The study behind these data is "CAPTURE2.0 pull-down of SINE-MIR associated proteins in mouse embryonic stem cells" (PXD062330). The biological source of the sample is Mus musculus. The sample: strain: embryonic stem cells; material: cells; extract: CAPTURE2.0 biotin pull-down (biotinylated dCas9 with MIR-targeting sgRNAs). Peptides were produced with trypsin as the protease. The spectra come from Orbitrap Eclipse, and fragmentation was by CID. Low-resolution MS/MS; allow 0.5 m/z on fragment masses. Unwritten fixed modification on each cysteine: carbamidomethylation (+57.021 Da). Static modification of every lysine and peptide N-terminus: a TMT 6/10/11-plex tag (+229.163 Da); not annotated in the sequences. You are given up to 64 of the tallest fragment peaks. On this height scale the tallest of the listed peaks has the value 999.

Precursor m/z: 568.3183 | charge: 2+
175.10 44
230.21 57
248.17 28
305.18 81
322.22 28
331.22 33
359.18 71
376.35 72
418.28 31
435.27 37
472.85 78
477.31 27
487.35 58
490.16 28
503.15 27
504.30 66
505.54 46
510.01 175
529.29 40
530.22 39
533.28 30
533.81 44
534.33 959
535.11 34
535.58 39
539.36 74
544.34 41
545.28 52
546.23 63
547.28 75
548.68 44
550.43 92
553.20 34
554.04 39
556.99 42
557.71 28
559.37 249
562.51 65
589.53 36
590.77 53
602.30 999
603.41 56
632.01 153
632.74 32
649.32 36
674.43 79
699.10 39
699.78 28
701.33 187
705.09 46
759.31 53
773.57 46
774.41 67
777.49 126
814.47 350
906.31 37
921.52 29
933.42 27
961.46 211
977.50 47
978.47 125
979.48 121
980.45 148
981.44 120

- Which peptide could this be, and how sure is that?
  EQDVLFR [99%]

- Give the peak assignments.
  m/z 175.10: y1
m/z 322.22: y2
m/z 435.27: y3
m/z 534.33: y4
m/z 649.32: y5
m/z 777.49: y6
m/z 359.18: b1
m/z 487.35: b2
m/z 602.30: b3
m/z 701.33: b4
m/z 814.47: b5
m/z 961.46: b6
m/z 305.18: y2-17
m/z 418.28: y3-17
m/z 759.31: y6-18
m/z 331.22: a1
m/z 559.37: precursor-18^2+
m/z 603.41: b3 13C